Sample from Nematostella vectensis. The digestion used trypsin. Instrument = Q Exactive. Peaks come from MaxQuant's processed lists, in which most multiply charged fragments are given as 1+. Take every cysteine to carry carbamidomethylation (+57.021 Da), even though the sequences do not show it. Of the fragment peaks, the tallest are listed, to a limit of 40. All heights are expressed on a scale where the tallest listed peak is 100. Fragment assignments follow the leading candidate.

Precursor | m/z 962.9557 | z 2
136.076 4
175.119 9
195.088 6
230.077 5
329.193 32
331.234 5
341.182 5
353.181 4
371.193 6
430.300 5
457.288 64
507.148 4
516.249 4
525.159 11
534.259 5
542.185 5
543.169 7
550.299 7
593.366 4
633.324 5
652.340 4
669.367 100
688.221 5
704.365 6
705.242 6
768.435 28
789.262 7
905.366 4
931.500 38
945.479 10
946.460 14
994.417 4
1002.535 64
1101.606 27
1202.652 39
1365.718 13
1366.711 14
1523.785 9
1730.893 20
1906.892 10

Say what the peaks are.
- y1 +R, 175.119
- y3 +PG, 329.193
- y4 +K, 457.288
- y6 +PD, 669.367
- y7 +V, 768.435
- y8 +Y, 931.500
- y9 +A, 1002.535
- y10 +V, 1101.606
- y11 +T, 1202.652
- y12 +Y, 1365.718
- y14 +GT, 1523.785
- b2 +DN, 230.077
- b10, 994.417
- y6-NH3, 652.340
- b6-H2O, 542.185
- b6-NH3, 543.169
- b7-H2O, 705.242
- b9-H2O, 905.366
- internal PDK, 341.182
- imm. Y, 136.076
- y12 13C, 1366.711

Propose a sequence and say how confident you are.
DNGDGTYTVAYVPDKPGR
P(correct): 0.99

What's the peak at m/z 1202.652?
The signal at m/z 1202.652 is annotated y11: the last 11 residues (TVAYVPDKPGR), charge 1+.

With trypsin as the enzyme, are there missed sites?
It has none.

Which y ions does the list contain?
y1, y3, y4, y6, y7, y8, y9, y10, y11, y12 and y14.